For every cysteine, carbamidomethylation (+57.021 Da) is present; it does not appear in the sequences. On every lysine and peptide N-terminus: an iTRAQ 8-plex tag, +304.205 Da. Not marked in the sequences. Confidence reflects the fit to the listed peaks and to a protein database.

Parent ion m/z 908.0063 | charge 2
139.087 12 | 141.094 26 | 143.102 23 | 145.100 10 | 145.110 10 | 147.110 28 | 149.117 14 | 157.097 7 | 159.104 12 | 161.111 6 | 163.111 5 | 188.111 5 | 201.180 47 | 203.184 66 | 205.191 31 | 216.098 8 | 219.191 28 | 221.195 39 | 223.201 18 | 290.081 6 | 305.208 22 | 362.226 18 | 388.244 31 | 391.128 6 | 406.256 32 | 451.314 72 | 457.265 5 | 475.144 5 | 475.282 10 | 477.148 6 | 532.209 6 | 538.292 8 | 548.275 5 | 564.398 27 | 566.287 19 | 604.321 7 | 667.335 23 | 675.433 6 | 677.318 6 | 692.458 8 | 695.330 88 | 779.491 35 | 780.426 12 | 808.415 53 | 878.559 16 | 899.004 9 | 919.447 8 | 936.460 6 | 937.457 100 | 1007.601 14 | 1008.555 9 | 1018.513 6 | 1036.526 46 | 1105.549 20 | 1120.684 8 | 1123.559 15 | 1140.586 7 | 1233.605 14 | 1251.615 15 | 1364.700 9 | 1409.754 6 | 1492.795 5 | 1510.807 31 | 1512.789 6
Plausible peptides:
#1 TCEIEVSQLK 99%
Mass error: -4.9 ppm
Bond coverage: 9 of 9
Observed mass: 1813.998 Da
Order not fixed by the main ion series: none
Peaks accounted for:
mz,ion
216.098,internal SQ
290.081,internal CE
406.256,b1
451.314,y1
532.209,internal CEIE
538.292,a2
548.275,b2-H2O
564.398,y2
566.287,b2
667.335,a3
675.433,y3-NH3
677.318,b3-H2O
692.458,y3
695.330,b3
779.491,y4
780.426,a4
808.415,b4
878.559,y5
899.004,precursor-H2O(2+)
919.447,b5-H2O
937.457,b5
1007.601,y6
1018.513,b6-H2O
1036.526,b6
1105.549,b7-H2O
1120.684,y7
1123.559,b7
1233.605,b8-H2O
1251.615,b8
1364.700,b9
1409.754,y9

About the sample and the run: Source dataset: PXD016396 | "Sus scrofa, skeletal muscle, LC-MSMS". The sample is from Sus scrofa domesticus. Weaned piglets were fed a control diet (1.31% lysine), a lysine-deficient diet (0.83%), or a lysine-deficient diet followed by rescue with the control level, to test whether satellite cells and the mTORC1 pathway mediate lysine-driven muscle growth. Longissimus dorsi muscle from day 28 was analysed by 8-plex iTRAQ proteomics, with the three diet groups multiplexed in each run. Sample details: run type: fraction series; strain: Duroc x Landrace x Large White crossbred; material: longissimus dorsi skeletal muscle; multiplexed diets: control (1.31% lysine), lysine deficiency (0.83% lysine), lysine rescue, pooled reference; fraction: 10. The protein sample was treated with trypsin for digestion. Recorded with HCD fragmentation (instrument: Orbitrap Fusion).